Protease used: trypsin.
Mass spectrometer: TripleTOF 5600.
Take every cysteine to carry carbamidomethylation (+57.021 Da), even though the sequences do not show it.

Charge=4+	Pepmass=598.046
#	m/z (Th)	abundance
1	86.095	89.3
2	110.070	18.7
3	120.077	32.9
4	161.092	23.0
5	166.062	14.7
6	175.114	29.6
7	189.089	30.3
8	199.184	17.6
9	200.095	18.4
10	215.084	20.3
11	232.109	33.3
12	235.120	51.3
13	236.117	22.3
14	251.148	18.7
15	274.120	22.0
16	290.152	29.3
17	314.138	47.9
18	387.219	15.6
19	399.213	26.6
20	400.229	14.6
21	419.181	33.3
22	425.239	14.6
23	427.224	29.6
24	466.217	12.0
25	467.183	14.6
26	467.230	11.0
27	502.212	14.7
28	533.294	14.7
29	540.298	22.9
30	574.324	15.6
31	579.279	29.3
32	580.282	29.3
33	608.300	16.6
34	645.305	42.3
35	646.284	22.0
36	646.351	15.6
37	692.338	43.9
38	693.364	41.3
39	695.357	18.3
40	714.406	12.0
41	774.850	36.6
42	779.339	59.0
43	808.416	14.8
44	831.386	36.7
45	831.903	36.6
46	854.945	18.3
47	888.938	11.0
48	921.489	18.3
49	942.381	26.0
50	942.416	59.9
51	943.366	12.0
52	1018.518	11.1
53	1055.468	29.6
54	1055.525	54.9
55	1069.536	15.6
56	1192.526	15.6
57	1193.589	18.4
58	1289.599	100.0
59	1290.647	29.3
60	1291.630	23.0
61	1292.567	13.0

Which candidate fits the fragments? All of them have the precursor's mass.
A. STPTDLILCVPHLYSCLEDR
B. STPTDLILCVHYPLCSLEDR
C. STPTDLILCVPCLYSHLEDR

Answer: A, STPTDLILCVPHLYSCLEDR. Match counts for b and y ions: 12 for A, 9 for B and 9 for C.

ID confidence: 99%
Interpreted peaks:
| m/z | ion |
|---|---|
| 86.10 | immonium L/I |
| 110.07 | immonium H |
| 161.09 | a2+ |
| 189.09 | b2+ |
| 290.15 | y2+ |
| 314.14 | internal-PTD |
| 419.18 | y3+ |
| 502.21 | b5+ |
| 645.31 | y10++ |
| 774.85 | y12++ |
| 779.34 | y6+ |
| 831.39 | y13++ |
| 942.42 | y7+ |
| 1055.47 | y8+ |
| 1192.53 | y9+ |
| 1289.60 | y10+ |